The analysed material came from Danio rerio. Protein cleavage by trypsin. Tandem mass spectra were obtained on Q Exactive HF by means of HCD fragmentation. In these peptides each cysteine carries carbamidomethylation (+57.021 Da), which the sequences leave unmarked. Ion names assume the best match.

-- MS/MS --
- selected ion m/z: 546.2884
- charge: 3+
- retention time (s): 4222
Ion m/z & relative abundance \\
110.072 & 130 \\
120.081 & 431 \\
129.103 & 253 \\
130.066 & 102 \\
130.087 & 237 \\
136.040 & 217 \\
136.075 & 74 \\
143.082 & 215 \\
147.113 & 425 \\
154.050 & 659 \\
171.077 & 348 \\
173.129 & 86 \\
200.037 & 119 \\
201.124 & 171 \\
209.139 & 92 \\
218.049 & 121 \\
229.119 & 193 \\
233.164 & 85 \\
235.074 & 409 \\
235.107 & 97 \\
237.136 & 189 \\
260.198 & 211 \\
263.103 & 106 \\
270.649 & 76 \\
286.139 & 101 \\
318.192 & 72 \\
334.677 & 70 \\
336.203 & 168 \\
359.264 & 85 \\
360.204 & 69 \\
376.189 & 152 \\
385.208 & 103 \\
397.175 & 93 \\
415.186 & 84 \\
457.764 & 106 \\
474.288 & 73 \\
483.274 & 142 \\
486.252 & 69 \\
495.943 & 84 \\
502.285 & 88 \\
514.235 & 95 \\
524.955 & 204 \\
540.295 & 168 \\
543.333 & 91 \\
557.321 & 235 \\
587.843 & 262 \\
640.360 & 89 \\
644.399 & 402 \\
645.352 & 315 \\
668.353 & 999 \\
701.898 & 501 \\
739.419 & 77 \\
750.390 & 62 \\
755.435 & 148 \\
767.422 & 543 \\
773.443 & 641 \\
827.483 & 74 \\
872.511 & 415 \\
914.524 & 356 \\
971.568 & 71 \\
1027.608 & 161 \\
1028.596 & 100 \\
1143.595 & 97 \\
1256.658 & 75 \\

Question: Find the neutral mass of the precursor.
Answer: 1635.843 Da. Working: subtract the proton mass 1.00728 from the m/z, then multiply by 3.

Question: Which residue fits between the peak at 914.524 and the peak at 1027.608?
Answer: Gap: 113.084 | Match: leucine or isoleucine (L/I) | Residue mass: 113.084

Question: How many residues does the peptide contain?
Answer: It contains 13 residues.

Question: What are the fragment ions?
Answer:
120.081,imm. F
129.103,y1-H2O+
130.087,y1-NH3+
147.113,y1+
171.077,b2-CH4SO+
235.074,b2+
260.198,y2+
376.189,int LDF
457.764,y7++
524.955,prec-CH4SO+++
543.333,y4+
587.843,y9++
645.352,y10++
701.898,y11++
827.483,y6+
914.524,y7+
1027.608,y8+

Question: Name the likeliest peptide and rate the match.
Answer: SM[Oxidation]LDFLSQRPWLK
Est. probability: 99%